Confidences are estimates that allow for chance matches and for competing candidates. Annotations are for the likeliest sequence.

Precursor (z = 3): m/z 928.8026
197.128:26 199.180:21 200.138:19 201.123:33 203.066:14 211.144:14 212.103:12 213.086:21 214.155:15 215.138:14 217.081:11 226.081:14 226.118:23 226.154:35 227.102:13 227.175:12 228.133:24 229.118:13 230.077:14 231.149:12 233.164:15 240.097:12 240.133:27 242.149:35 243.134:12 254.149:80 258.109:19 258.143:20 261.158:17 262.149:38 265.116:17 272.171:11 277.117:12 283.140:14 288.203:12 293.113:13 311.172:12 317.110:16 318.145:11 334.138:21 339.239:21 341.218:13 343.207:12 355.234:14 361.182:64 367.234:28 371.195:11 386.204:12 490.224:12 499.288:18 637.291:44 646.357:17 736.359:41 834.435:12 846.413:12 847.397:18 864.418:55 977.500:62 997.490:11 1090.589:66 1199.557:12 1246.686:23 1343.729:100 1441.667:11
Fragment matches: {"361.182": "y3 +GER", "490.224": "y4 +E", "637.291": "y5 +F", "736.359": "y6 +V", "864.418": "y7 +Q", "977.500": "y8 +I", "1090.589": "y9 +L", "1246.686": "y11 +GV", "1343.729": "y12 +P", "258.143": "b2 +KE", "386.204": "b3 +Q", "499.288": "b4 +I", "646.357": "b5 +F", "834.435": "b7 +ST", "997.490": "b8 +Y", "1199.557": "b10 +SD", "1441.667": "b12 +NQ", "846.413": "y7-H2O", "847.397": "y7-NH3", "240.133": "b2-H2O", "199.180": "internal LI-CO", "200.138": "internal QV-CO", "203.066": "internal SD", "214.155": "internal QI-CO", "226.118": "internal QP", "227.175": "internal LI", "228.133": "internal QV", "230.077": "internal DN", "233.164": "internal IF-CO", "240.097": "internal EQ-H2O", "242.149": "internal QI", "254.149": "internal PGV", "258.109": "internal EQ", "261.158": "internal IF", "265.116": "internal TY", "277.117": "internal FE", "283.140": "internal QPG", "317.110": "internal SDN", "334.138": "internal FEG", "341.218": "internal IQV", "355.234": "internal LIQ", "367.234": "internal PGVL", "371.195": "internal EQI"}
Best hit: KEQIFSTYSDNQPGVLIQVFEGER 99%
PTMs: none; Calculated mass: 2783.3766 Da; Precursor error: +3.4 ppm

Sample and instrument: The proteins had been digested by trypsin. Fragmentation technique: HCD.